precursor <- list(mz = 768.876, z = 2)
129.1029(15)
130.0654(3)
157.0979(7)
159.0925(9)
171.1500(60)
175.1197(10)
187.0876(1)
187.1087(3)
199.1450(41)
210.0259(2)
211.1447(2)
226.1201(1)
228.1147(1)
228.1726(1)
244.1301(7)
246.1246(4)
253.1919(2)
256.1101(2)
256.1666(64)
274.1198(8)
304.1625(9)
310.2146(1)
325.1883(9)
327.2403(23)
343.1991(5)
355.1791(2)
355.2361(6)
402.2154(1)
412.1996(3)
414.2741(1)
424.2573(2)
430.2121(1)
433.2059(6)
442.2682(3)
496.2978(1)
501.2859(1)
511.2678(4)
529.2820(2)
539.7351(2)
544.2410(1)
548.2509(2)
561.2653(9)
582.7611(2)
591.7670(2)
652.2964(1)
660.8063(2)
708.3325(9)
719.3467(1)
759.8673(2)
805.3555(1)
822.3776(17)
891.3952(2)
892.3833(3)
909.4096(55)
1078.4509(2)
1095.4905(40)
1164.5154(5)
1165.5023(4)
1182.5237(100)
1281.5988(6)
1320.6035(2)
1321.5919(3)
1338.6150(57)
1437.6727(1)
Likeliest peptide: VVGVSWSNFQEER
How sure: confident, 99%
Modified residues: none | Calculated monoisotopic mass: 1535.7369 Da | Bonds covered: 12 of 12 | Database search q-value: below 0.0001 | Observed mass: 1535.737 Da | Stretches of unproven order: none
Fragment assignments: 129.1029 = internal-VG-CO, 157.0979 = internal-VG, 159.0925 = imm(W), 171.1500 = a2, 175.1197 = y1, 187.1087 = internal-VS, 199.1450 = b2, 226.1201 = internal-GVS-H2O, 228.1726 = a3, 244.1301 = internal-GVS, 246.1246 = internal-SW-CO, 256.1101 = internal-SW-H2O, 256.1666 = b3, 274.1198 = internal-SW, 304.1625 = y2, 327.2403 = a4, 343.1991 = internal-VGVS, 355.2361 = b4, 414.2741 = a5, 424.2573 = b5-H2O, 430.2121 = internal-GVSW, 433.2059 = y3, 442.2682 = b5, 539.7351 = y8-NH3^2, 544.2410 = y4-NH3, 548.2509 = y8^2, 561.2653 = y4, 582.7611 = y9-H2O^2, 591.7670 = y9^2, 660.8063 = y11-H2O^2, 708.3325 = y5, 719.3467 = y12^2, 759.8673 = p-H2O^2, 805.3555 = y6-NH3, 822.3776 = y6, 891.3952 = y7-H2O, 892.3833 = y7-NH3, 909.4096 = y7, 1095.4905 = y8, 1164.5154 = y9-H2O, 1165.5023 = y9-NH3, 1182.5237 = y9, 1281.5988 = y10, 1320.6035 = y11-H2O, 1321.5919 = y11-NH3, 1338.6150 = y11, 1437.6727 = y12

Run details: Enzymatic digestion was performed using trypsin. The peptides were measured on Q Exactive.